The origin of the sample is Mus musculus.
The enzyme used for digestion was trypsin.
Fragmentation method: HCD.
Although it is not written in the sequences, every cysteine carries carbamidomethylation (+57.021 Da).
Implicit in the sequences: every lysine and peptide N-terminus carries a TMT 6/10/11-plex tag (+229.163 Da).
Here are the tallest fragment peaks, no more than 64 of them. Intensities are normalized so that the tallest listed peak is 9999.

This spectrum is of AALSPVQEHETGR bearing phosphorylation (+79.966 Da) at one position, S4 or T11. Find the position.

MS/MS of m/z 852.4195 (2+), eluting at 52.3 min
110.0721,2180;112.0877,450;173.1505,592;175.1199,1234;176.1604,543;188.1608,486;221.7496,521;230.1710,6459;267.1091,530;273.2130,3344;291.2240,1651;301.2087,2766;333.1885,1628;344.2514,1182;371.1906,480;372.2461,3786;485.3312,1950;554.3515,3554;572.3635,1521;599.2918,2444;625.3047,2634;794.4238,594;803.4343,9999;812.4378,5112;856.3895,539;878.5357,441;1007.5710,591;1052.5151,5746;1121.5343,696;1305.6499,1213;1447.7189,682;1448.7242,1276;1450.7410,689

Supporting ion data: y3 at 333.1885, y5 at 599.2918 and y9 at 1052.5151. Fit: S4, not T11. The site is S4, and the peptide is written AALS[Phospho]PVQEHETGR.

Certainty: 0.99
Labelled peaks:
| m/z | ion |
|---|---|
| 110.0721 | immonium H |
| 112.0877 | immonium R-NH3 |
| 175.1199 | y1 |
| 230.1710 | tag ion |
| 267.1091 | EH internal |
| 273.2130 | a1 |
| 301.2087 | b1 |
| 333.1885 | y3 |
| 344.2514 | a2 |
| 372.2461 | b2 |
| 485.3312 | b3 |
| 554.3515 | b4-H3PO4 |
| 599.2918 | y5 |
| 803.4343 | p-H3PO4++ |
| 856.3895 | y7 |
| 878.5357 | b7-H3PO4 |
| 1007.5710 | b8-H3PO4 |
| 1052.5151 | y9 |
| 1121.5343 | y10-H3PO4 |
| 1305.6499 | y12-H3PO4 |